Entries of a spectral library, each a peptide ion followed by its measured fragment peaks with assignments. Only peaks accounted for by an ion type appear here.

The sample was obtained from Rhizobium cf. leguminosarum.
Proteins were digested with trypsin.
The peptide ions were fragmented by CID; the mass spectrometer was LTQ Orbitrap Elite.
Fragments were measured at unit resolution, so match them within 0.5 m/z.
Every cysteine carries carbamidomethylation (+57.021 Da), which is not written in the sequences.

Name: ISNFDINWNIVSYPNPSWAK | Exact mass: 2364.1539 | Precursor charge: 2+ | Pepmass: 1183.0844
Peak: 577.20 / 9 "b5"
Peak: 588.17 / 26 "y5"
Peak: 690.17 / 9 "b6"
Peak: 799.34 / 100 "y7"
Peak: 800.29 / 34 "y7 iso1"
Peak: 945.28 / 7 "y8-NH3"
Peak: 962.43 / 60 "y8"
Peak: 963.44 / 37 "y8 iso1"
Peak: 973.28 / 12 "b8-NH3"
Peak: 990.37 / 9 "b8"
Peak: 1049.43 / 97 "y9"
Peak: 1050.37 / 72 "y9 iso1"
Peak: 1087.51 / 13 "b9-NH3"
Peak: 1088.36 / 8 "b9-NH3 iso1"
Peak: 1104.44 / 13 "b9"
Peak: 1105.55 / 9 "b9 iso1"
Peak: 1148.59 / 95 "y10"
Peak: 1149.39 / 69 "y10 iso1"
Peak: 1200.44 / 26 "b10-NH3"
Peak: 1201.61 / 13 "b10-NH3 iso1"
Peak: 1217.47 / 34 "b10"
Peak: 1218.55 / 16 "b10 iso1"
Peak: 1261.56 / 23 "y11"
Peak: 1262.64 / 9 "y11 iso1"
Peak: 1299.48 / 27 "b11-NH3"
Peak: 1300.62 / 19 "b11-NH3 iso1"
Peak: 1316.57 / 33 "b11"
Peak: 1317.71 / 19 "b11 iso1"
Peak: 1375.58 / 53 "y12"
Peak: 1376.67 / 30 "y12 iso1"
Peak: 1385.59 / 11 "b12-H2O"
Peak: 1386.69 / 9 "b12-H2O iso1"
Peak: 1403.57 / 19 "b12"
Peak: 1404.55 / 16 "b12 iso1"
Peak: 1548.73 / 21 "b13-H2O"
Peak: 1549.65 / 29 "b13-NH3"
Peak: 1550.58 / 14 "b13-NH3 iso1"
Peak: 1561.73 / 22 "y13"
Peak: 1562.73 / 22 "y13 iso1"
Peak: 1566.58 / 23 "b13"
Peak: 1675.67 / 33 "y14"
Peak: 1676.82 / 41 "y14 iso1"
Peak: 1788.76 / 9 "y15"
Peak: 1903.96 / 8 "y16"
$$$$
Match confidence: 0.99

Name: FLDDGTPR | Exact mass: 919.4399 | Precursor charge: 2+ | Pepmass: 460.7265
Peak: 232.87 / 36 "a2"
Peak: 260.98 / 22 "b2"
Peak: 272.00 / 5 "y2"
Peak: 375.99 / 8 "b3"
Peak: 376.93 / 1 "b3 iso1"
Peak: 430.03 / 10 "y4"
Peak: 431.05 / 2 "y4 iso1"
Peak: 451.59 / 22 "precursor-H2O²⁺"
Peak: 491.04 / 6 "b4"
Peak: 492.10 / 1 "b4 iso1"
Peak: 545.16 / 8 "y5"
Peak: 546.23 / 3 "y5 iso1"
Peak: 642.19 / 3 "y6-H2O"
Peak: 643.19 / 1 "y6-H2O iso1"
Peak: 649.17 / 2 "b6"
Peak: 660.17 / 100 "y6"
Peak: 661.12 / 23 "y6 iso1"
Peak: 773.20 / 4 "y7"
Peak: 774.22 / 1 "y7 iso1"
$$$$
Match confidence: 0.99

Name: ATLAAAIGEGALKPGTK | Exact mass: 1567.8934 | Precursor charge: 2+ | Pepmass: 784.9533
Peak: 384.10 / 4 "y4-H2O"
Peak: 402.03 / 31 "y4"
Peak: 403.02 / 8 "y4 iso1"
Peak: 410.03 / 10 "b5-H2O"
Peak: 428.09 / 8 "b5"
Peak: 481.16 / 15 "b6-H2O"
Peak: 499.17 / 11 "b6"
Peak: 500.15 / 5 "b6 iso1"
Peak: 530.18 / 11 "y5"
Peak: 594.23 / 10 "b7-H2O"
Peak: 612.27 / 6 "b7"
Peak: 642.25 / 6 "y14²⁺"
Peak: 643.29 / 8 "y6"
Peak: 651.37 / 4 "b8-H2O"
Peak: 698.78 / 5 "y15²⁺"
Peak: 714.38 / 5 "y7"
Peak: 749.78 / 100 "y16²⁺"
Peak: 771.35 / 22 "y8"
Peak: 772.42 / 9 "y8 iso1"
Peak: 775.98 / 12 "precursor-H2O²⁺"
Peak: 855.33 / 4 "b10"
Peak: 900.50 / 11 "y9"
Peak: 901.47 / 4 "y9 iso1"
Peak: 908.29 / 8 "b11-H2O"
Peak: 926.40 / 9 "b11"
Peak: 957.46 / 55 "y10"
Peak: 958.46 / 28 "y10 iso1"
Peak: 1021.61 / 6 "b12-H2O"
Peak: 1039.45 / 8 "b12"
Peak: 1070.55 / 26 "y11"
Peak: 1071.49 / 9 "y11 iso1"
Peak: 1141.55 / 12 "y12"
Peak: 1142.55 / 7 "y12 iso1"
Peak: 1212.61 / 10 "y13"
Peak: 1213.68 / 4 "y13 iso1"
$$$$
Match confidence: 0.99